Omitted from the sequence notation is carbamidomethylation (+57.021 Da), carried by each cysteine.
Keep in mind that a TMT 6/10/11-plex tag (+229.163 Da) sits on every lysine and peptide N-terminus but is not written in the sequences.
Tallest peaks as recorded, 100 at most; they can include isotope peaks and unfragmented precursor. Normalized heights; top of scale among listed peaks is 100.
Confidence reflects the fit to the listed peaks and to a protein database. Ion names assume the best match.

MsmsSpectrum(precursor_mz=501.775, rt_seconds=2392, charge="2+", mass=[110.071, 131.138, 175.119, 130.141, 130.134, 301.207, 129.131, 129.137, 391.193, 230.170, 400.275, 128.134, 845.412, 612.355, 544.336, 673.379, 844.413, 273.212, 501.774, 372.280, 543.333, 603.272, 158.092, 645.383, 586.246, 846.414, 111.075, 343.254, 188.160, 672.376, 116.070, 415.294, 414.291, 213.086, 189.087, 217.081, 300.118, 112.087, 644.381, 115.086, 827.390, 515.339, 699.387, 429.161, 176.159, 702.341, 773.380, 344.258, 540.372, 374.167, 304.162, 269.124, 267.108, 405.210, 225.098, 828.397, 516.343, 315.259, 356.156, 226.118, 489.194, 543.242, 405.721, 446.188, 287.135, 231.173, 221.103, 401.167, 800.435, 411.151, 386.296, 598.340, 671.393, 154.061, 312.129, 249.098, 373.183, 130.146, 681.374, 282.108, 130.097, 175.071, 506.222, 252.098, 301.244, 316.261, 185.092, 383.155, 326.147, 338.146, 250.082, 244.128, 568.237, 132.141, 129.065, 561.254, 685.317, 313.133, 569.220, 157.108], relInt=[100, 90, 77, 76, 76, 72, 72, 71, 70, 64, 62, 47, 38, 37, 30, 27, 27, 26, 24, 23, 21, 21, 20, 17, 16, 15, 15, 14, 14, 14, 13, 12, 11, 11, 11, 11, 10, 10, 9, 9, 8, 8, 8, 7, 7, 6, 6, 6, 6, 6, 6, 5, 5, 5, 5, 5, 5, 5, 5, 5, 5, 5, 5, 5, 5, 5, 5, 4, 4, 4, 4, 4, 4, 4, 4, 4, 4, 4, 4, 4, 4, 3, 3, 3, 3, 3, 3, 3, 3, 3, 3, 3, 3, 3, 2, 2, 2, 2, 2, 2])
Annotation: imm R-NH3 (112.087) | reporter (128.134) | reporter (129.131) | reporter (129.137) | reporter (130.134) | reporter (130.141) | reporter (130.146) | reporter (131.138) | reporter 13C (132.141) | y1-H2O (157.108) | y1-NH3 (158.092) | y1 (175.119) | int. PD-CO (185.092) | int. SE-CO (189.087) | int. PD (213.086) | int. SE (217.081) | cleaved tag (230.170) | cleaved tag 13C (231.173) | a1 (273.212) | int. PDS-H2O (282.108) | y2-NH3 (287.135) | int. PDS (300.118) | b1 (301.207) | y2 (304.162) | a2 (372.280) | y3-H2O (373.183) | y3-NH3 (374.167) | y3 (391.193) | b2 (400.275) | int. PDSE (429.161) | y4-NH3 (489.194) | p^2 (501.774) | y4 (506.222) | y5-NH3 (586.246) | y5 (603.272) | b4 (612.355) | a5 (671.393) | b5-H2O (681.374) | y6-NH3 (685.317) | b5 (699.387) | y6 (702.341)
Possible sequences:
- AVPDSER (0.99)
Cleavages seen: 6 of 6
Protein's organism: Homo sapiens

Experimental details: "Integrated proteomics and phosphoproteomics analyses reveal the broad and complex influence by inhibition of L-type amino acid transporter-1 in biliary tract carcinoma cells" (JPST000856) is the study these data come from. The analysed material came from Homo sapiens. Sample conditions: strain: KKU-100; material: biliary tract cancer cells; extract: whole proteome. Protein cleavage by trypsin. Note that the instrument was Q Exactive.